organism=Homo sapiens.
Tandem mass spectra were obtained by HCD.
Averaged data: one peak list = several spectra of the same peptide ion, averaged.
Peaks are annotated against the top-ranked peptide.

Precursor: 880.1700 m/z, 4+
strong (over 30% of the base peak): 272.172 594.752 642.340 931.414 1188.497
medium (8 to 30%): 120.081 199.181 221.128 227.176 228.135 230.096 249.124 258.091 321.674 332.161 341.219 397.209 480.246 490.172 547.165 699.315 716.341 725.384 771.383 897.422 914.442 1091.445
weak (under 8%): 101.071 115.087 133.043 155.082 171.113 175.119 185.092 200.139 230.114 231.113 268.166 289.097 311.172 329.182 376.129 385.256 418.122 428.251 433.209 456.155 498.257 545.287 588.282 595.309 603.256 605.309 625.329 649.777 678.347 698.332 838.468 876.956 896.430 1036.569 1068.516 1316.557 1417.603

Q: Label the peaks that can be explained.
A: immonium Q = 101.071, immonium F = 120.081, immonium C(cam) = 133.043, int(PG) = 155.082, int(GL) = 171.113, y1 = 175.119, a2 = 199.181, int(LN-CO) = 200.139, int(TF-CO) = 221.128, b2 = 227.176, int(LN) = 228.135, int(PC[+57.0215]-CO) = 230.096, int(TQ) = 230.114, int(TF-H2O) = 231.113, int(TF) = 249.124, int(PC[+57.0215]) = 258.091, int(PGL) = 268.166, y2 = 272.172, int(C[+57.0215]Q) = 289.097, int(TLN-H2O) = 311.172, y5++ = 321.674, int(TLN) = 329.182, b3 = 341.219, int(SC[+57.0215]Q) = 376.129, y3 = 385.256, int(PGLE) = 397.209, int(PC[+57.0215]C[+57.0215]) = 418.122, b4 = 428.251, int(NSC[+57.0215]Q) = 490.172, int(PGLET) = 498.257, y4 = 545.287, int(PC[+57.0215]C[+57.0215]E) = 547.165, b5 = 588.282, y9++ = 594.752, int(PTPGLE) = 595.309, y5 = 642.340, y10-H2O++ = 649.777, b6-H2O = 698.332, b6-NH3 = 699.315, b6 = 716.341, y6 = 771.383, b8-H2O = 896.430, b8-NH3 = 897.422, b8 = 914.442, y7 = 931.414, b10 = 1068.516, y8 = 1091.445, y9 = 1188.497, y10 = 1316.557, y11 = 1417.603

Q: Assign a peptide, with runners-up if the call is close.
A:
1. LLNSC[+57.0215]QPTPGLETLNLTTFTQPC[+57.0215]C[+57.0215]EPC[+57.0215]LPR	very strong, 99%